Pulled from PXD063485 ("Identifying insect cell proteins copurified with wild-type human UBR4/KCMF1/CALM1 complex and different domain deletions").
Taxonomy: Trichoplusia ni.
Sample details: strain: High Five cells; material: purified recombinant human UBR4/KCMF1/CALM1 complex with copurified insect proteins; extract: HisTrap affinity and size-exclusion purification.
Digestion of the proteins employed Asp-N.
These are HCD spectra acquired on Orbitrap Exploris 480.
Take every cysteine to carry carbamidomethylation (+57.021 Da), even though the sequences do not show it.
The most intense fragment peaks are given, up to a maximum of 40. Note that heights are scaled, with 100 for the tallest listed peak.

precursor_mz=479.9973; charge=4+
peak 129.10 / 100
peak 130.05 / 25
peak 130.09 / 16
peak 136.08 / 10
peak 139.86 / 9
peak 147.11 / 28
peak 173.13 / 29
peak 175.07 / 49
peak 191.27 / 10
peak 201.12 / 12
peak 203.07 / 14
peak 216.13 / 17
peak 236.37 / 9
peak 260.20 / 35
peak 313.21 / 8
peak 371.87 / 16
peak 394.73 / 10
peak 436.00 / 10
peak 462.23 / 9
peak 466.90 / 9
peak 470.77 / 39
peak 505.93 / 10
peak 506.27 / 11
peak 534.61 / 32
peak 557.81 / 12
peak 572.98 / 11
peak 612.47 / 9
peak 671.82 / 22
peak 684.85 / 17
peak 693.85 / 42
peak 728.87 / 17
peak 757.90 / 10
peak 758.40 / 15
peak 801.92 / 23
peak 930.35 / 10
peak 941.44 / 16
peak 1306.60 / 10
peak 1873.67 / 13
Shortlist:
* DSISKGESPQRNKDDLK - 0.90
Modifications: none
Formula: C78H133N25O31
Monoisotopic mass: 1915.9599 Da
Error: +0.1 ppm
Explained intensity: 50%
Cleavages seen: 7 of 16
Protein: Mediator of RNA polymerase II transcription subunit 1 (LOC113498586, A0A7E5W2F2)
Species: Trichoplusia ni
Ions assigned:
y(1) 147.11
y(2) 260.20
y(9)^3+ 371.87
y(12)^2+ 693.85
y(13)^2+ 757.90
y(14)^3+ 534.61
b(2) 203.07
y(1)-H2O 129.10
y(1)-NH3 130.09
y(12)-H2O^2+ 684.85
a(2) 175.07
y(13)^2+ 13C 758.40